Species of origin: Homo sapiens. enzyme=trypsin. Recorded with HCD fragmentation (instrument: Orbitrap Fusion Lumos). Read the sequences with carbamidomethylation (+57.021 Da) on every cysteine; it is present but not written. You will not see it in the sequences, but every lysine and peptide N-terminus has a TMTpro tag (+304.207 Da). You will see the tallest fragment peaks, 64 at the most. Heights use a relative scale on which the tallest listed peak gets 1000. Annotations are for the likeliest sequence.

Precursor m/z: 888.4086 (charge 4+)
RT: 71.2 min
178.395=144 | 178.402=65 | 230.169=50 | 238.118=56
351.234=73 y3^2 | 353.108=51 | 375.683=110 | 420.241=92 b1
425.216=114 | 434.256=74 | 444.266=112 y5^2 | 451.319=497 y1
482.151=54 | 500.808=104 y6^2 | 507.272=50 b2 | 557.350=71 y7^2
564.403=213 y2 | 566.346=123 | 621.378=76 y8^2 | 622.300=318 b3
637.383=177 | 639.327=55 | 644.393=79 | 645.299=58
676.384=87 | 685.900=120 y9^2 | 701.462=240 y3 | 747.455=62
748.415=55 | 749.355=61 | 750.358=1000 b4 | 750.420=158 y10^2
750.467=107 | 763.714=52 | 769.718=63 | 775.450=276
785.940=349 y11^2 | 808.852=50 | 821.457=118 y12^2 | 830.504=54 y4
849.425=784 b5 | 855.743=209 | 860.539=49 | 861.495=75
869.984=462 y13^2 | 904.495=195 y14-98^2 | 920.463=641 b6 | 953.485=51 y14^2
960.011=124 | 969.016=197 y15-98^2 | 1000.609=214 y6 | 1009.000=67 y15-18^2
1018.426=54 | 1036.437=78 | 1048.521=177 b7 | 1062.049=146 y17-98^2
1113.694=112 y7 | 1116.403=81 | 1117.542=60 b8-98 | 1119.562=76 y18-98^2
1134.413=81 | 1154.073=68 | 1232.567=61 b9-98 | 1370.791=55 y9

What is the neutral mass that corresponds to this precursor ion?
The neutral mass is 3549.605 Da, from (m/z − 1.00728) × 4.

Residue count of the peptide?
It contains 26 residues.

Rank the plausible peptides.
DSDQVAQS(ph)DGEES(ph)PAAEEQLLGEHIK
Confidence: 99%

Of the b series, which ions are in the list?
b1, b2, b3, b4, b5, b6 and b7.